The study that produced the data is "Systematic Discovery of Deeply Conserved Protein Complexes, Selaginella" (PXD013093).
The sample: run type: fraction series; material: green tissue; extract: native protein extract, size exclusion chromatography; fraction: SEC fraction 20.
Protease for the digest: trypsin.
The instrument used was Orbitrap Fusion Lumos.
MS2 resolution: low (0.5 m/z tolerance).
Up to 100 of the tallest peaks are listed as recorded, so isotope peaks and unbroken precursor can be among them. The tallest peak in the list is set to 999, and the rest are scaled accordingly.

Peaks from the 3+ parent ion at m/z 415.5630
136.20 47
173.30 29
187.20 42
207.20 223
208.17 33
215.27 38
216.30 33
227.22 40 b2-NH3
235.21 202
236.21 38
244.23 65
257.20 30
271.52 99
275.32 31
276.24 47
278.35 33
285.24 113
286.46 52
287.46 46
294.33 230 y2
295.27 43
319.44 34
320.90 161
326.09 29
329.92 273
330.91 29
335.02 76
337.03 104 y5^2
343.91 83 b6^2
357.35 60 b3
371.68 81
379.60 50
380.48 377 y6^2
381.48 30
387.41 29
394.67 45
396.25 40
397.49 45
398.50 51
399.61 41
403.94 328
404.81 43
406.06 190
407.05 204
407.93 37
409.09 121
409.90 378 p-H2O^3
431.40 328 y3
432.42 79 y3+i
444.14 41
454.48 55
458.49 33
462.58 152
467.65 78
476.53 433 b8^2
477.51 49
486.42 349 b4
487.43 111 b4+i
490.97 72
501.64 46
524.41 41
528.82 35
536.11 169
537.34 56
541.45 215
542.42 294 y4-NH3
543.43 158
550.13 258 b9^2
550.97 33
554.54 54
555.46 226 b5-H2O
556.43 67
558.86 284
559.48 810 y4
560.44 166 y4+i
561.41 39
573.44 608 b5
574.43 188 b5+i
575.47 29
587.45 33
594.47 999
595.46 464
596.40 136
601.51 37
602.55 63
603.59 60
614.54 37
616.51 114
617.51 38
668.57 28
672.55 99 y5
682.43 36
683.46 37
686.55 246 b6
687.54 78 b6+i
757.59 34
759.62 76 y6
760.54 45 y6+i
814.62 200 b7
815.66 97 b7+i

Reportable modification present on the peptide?
None to report.

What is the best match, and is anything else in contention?
SRLESLQHFK
Conf.: high, 99%